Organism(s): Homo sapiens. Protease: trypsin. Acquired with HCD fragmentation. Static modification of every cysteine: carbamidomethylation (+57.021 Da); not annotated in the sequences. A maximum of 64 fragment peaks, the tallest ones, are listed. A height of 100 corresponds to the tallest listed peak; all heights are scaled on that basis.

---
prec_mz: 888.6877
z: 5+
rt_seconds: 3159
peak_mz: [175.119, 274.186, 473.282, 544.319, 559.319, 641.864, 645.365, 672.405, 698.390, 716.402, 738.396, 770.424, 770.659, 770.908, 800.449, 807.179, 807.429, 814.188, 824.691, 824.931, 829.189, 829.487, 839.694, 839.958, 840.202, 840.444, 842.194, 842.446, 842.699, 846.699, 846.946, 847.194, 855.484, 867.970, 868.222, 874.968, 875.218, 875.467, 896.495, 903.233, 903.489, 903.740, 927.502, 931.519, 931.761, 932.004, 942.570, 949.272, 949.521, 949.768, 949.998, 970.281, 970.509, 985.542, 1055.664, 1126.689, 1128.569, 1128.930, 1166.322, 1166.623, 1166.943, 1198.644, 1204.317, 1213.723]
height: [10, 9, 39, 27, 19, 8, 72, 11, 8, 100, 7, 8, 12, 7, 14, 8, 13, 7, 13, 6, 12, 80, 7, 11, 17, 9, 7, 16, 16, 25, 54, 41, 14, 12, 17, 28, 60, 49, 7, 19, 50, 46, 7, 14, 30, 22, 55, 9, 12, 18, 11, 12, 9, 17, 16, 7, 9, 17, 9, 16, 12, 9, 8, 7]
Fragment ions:
175.119  y1
473.282  y4
544.319  y5
645.365  y6
698.390  y7-H2O
716.402  y7
800.449  y15-H2O^2
829.487  y8
855.484  b21^3
942.570  y9
1126.689  y11
1213.723  y12
Putative IDs:
#1 FPHLEFRSIRGNLNTRLRKLDEQQEFSAIILATAGLQR with an M+1 precursor - 0.85
PTMs: none; Molecular formula: C197H321N61O56; Monoisotopic mass: 4437.4146 Da; Share of listed intensity explained: 33%; Protein: Porphobilinogen deaminase (HMBS, P08397); Protein positions: 158-195; Taxon: Homo sapiens; Stretches of unproven order: F1-D21, E22-F26, A28-I29, G35-Q37